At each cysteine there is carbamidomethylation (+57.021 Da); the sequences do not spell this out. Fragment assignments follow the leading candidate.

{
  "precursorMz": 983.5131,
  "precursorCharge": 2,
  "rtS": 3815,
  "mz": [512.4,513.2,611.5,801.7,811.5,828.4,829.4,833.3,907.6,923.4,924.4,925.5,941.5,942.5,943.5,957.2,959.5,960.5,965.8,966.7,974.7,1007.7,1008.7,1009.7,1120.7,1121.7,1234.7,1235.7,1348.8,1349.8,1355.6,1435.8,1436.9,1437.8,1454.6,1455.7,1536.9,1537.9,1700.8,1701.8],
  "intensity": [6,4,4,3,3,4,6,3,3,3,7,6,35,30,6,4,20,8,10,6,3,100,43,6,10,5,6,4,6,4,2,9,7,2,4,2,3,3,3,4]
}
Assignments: 512.4 -> y4, 611.5 -> y5, 828.4 -> b8-18, 829.4 -> b8-17, 941.5 -> b9-18, 959.5 -> b9, 960.5 -> b9 M+1, 974.7 -> parent-18^2, 1007.7 -> y9, 1008.7 -> y9 M+1, 1120.7 -> y10, 1121.7 -> y10 M+1, 1234.7 -> y11, 1235.7 -> y11 M+1, 1348.8 -> y12, 1349.8 -> y12 M+1, 1355.6 -> b13, 1435.8 -> y13, 1436.9 -> y13 M+1, 1454.6 -> b14, 1455.7 -> b14 M+1, 1536.9 -> y14, 1537.9 -> y14 M+1, 1700.8 -> b16, 1701.8 -> b16 M+1
Candidate: EGDQTSNNIPADIVFVLK[Label:13C(6)]
Confidence: 99%
Other contenders: -
PTMs: a heavy SILAC label on K18
Theoretical neutral mass: 1965.0151 Da
Intensity explained: 76%
Bond coverage: 9 of 17
From protein: DnaJ homolog subfamily B member 1 (DNAJB1, P25685)
Position in protein: 223-240
Measured neutral mass: 1965.012 Da
Stretches of unproven order: E1-Q4, P10-I13, F15-V16, L17-K18

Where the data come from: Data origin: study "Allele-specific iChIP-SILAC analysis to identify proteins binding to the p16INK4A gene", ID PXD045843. Sample species: Homo sapiens. Digestion protease: trypsin. Tandem mass spectra were obtained on LTQ Orbitrap Velos by means of CID fragmentation. Fragment m/z values are accurate only to about 0.5.